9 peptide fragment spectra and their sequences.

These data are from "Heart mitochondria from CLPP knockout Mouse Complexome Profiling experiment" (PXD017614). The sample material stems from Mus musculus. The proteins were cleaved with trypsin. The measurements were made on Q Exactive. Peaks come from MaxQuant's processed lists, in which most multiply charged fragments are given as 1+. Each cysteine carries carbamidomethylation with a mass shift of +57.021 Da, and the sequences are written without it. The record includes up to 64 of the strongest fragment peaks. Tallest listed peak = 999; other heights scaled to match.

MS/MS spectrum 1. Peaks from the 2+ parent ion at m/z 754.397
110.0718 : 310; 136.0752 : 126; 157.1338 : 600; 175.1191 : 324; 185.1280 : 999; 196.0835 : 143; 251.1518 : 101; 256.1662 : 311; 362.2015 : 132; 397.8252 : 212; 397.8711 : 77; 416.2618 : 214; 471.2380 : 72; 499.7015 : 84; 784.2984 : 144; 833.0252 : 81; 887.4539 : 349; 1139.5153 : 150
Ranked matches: {"ALAIDHLNEDQLR": 0.90}
Residues whose order the peaks leave open: A1-L2, I4-H6, L7-D10, Q11-L12
Fragment annotation: imm. H at 110.07; a2+ at 157.13; y1+ at 175.12; b2+ at 185.13; int. HL at 251.15; b3+ at 256.17; y3+ at 416.26; y7+ at 887.45

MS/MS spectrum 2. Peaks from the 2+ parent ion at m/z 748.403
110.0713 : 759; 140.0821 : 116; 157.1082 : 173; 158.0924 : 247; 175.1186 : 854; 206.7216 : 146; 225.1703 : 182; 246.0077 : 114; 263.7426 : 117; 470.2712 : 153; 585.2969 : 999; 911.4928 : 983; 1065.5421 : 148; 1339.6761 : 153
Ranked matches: {"RLAEDGAHVVVSSR": 0.90}
Residues whose order the peaks leave open: L2-E4, G6-S13
Fragment annotation: imm. H at 110.07; y1-H2O+ at 157.11; y1-NH3+ at 158.09; y1+ at 175.12; b4+ at 470.27; b5+ at 585.30; y9+ at 911.49; y13+ at 1339.68

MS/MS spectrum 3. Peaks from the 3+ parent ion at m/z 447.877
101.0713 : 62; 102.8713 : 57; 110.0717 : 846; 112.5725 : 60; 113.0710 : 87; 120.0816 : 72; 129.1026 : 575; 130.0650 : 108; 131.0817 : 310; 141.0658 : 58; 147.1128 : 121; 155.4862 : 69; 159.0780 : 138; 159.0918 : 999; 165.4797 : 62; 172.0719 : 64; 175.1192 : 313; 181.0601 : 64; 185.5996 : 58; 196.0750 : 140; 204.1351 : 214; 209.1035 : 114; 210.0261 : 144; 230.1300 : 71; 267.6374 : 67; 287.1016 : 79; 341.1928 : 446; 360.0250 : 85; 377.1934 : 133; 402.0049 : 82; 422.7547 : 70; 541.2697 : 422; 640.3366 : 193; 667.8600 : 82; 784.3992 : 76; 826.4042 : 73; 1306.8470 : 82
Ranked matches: {"ASNGDAWVEAHGK": 0.99}
Residues whose order the peaks leave open: A1-S2, N3-A6, E9-A10
Fragment annotation: imm. H at 110.07; y1-H2O+ at 129.10; a2+ at 131.08; b2-H2O+ at 141.07; y1+ at 147.11; b2+ at 159.08; imm. W at 159.09; int. NG at 172.07; y2+ at 204.14; int. AH at 209.10; y3+ at 341.19; y5+ at 541.27; y6+ at 640.34; y7+ at 826.40

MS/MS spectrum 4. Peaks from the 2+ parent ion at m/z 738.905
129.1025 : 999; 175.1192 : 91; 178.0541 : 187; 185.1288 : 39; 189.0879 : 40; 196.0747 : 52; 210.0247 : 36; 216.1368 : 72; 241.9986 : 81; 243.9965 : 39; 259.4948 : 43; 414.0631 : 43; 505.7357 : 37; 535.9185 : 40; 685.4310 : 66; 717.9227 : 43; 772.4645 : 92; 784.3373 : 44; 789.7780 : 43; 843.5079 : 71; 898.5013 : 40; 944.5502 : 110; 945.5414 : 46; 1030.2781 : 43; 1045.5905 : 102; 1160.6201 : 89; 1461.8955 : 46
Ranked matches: {"TSKDTTASAVAVGLR": 0.99}
Residues whose order the peaks leave open: T1-S2, A9-L14
Fragment annotation: y1+ at 175.12; b2+ at 189.09; y7+ at 685.43; y8+ at 772.46; y9+ at 843.51; y10+ at 944.55; y11+ at 1045.59; y12+ at 1160.62

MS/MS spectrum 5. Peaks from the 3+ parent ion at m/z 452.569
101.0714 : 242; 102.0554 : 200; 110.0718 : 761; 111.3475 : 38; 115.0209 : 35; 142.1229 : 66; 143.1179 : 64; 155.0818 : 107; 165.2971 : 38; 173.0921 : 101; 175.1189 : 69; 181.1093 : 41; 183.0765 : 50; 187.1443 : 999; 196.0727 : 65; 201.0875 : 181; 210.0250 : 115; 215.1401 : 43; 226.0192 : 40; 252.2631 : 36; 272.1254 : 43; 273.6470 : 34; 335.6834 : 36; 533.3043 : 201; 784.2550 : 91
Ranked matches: {"TIEAEAAHGTVTR": 0.90}
Residues whose order the peaks leave open: T1-I2, E3-A7, G9-T12
Fragment annotation: imm. E at 102.06; imm. H at 110.07; int. EA-CO at 173.09; y1+ at 175.12; int. EA-H2O at 183.08; a2+ at 187.14; int. EA at 201.09; b2+ at 215.14; int. AEA at 272.13; y6++ at 335.68; y5+ at 533.30

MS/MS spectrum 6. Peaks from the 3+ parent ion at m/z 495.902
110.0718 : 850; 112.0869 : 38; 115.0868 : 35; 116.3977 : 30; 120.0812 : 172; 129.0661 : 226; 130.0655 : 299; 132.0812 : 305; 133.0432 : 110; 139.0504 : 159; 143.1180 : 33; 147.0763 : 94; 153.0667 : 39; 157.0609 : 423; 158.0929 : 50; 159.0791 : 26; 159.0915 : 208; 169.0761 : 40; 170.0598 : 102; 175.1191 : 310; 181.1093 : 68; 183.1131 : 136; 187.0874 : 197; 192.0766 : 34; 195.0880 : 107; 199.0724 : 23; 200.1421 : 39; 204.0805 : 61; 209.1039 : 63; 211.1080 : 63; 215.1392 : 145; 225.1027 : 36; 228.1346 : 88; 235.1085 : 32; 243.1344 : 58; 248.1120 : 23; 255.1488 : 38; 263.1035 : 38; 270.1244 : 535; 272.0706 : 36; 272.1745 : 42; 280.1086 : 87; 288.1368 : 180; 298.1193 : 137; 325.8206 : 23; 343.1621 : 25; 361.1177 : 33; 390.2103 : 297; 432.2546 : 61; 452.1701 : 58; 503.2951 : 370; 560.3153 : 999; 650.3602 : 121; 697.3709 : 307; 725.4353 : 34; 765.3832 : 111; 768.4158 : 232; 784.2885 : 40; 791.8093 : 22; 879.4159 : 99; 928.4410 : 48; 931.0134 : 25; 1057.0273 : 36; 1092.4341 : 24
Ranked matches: {"EWIECAHGIGGTR": 0.99}
Residues whose order the peaks leave open: E1-E4, G10-T12
Fragment annotation: imm. H at 110.07; imm. R-NH3 at 112.09; imm. C(cam) at 133.04; y1-NH3+ at 158.09; imm. W at 159.09; y1+ at 175.12; int. AH-CO at 181.11; int. HG at 195.09; int. AH at 209.10; int. IE-CO at 215.14; int. GIG at 228.13; int. IE at 243.13; a2+ at 288.14; b2-H2O+ at 298.12; int. ECA at 361.12; y4+ at 390.21; y5+ at 503.30; y6+ at 560.32; y7+ at 697.37; y8+ at 768.42; y9+ at 928.44

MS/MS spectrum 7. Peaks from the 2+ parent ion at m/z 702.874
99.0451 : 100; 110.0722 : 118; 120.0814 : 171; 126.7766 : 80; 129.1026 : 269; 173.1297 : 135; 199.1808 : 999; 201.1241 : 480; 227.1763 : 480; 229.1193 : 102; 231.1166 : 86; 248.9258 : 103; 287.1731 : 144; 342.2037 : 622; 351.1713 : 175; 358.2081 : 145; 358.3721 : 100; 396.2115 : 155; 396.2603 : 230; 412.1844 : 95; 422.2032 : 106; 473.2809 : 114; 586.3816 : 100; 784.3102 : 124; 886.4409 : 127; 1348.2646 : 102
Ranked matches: {"ILDISNVDLAM[Oxidation]GK": 0.90}
Residues whose order the peaks leave open: I4-L9, M11-K13
Fragment annotation: y1-H2O+ at 129.10; int. IS-CO at 173.13; a2+ at 199.18; int. IS at 201.12; b2+ at 227.18; int. LD at 229.12; y3-CH4SO+ at 287.17; b3+ at 342.20; y3+ at 351.17; y4-CH4SO+ at 358.21; y4+ at 422.20

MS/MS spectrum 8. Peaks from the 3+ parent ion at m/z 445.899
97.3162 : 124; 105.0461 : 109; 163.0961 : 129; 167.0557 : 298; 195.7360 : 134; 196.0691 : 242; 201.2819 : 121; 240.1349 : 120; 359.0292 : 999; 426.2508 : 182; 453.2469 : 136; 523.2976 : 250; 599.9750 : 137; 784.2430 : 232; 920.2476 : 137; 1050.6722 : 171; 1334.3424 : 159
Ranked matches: {"AAPAAAAAM[Oxidation]APPGPR": 0.90}
Residues whose order the peaks leave open: A1-P3, A7-A10, P12-R15
Fragment annotation: b3+ at 240.13; y4+ at 426.25; b6+ at 453.25; y5+ at 523.30

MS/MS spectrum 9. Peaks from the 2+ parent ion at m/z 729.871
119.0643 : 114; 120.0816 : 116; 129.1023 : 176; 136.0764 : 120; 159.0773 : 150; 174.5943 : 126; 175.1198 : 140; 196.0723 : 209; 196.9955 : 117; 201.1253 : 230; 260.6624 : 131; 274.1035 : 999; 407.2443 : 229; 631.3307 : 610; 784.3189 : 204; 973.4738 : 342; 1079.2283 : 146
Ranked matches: {"SADVLGVADGVGGWR": 0.90}
Residues whose order the peaks leave open: S1-A2, V4-L5, G6-D9, G10-W14
Fragment annotation: b2+ at 159.08; y1+ at 175.12; b3+ at 274.10; y6+ at 631.33; y10+ at 973.47